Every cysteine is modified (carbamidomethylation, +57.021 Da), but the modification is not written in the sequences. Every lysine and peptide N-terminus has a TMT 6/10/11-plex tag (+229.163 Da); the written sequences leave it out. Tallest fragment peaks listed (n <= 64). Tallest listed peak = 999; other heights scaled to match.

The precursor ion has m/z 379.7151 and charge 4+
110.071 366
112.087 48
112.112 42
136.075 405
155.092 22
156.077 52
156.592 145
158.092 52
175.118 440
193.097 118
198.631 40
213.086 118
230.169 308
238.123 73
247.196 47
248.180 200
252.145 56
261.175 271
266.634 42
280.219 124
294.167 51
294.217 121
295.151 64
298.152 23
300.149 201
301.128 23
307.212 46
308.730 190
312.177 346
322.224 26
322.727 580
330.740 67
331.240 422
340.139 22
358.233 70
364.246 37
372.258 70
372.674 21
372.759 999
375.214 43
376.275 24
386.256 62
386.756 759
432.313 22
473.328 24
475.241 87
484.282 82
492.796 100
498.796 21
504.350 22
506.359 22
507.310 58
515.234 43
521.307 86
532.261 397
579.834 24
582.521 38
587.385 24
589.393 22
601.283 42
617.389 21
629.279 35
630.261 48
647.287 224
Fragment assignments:
110.071: immonium H
112.087: immonium R-NH3
136.075: immonium Y
156.592: y2++
158.092: y1-NH3
175.118: y1
213.086: int(PN(deam))
230.169: whole tag
238.123: y3++
266.634: y4++
294.167: y2-H2O
294.217: b1++
295.151: y2-NH3
301.128: int(YH)
312.177: y2
322.727: b2++
372.674: y6++
375.214: prec-H2O++++
386.756: b3++
475.241: y3
484.282: b5-NH3++
492.796: b5++
515.234: y4-NH3
521.307: b6++
532.261: y4
630.261: y5-NH3
647.287: y5
Sequences that fit:
#1 KGQPN(deam)GYHR, probability 0.99
Mods: deamidation on N5
Formula: C61[13C]8H108N18[15N]2O18
Theoretical neutral mass: 1514.8360 Da
Matched intensity: 58%
Backbone bonds with an ion: 8 of 8
Precursor neutral mass: 1514.831 Da

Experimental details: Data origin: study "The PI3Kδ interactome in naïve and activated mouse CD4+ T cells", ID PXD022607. The sample was obtained from Mus musculus. Experimental condition: material: CD4+ T cell blasts; extract: streptavidin affinity purification; mixed: p110δ-AviTag vs control pull-down, unstimulated vs TCR-stimulated. Proteolysis: trypsin. Instrument and fragmentation method: Q Exactive Plus, HCD.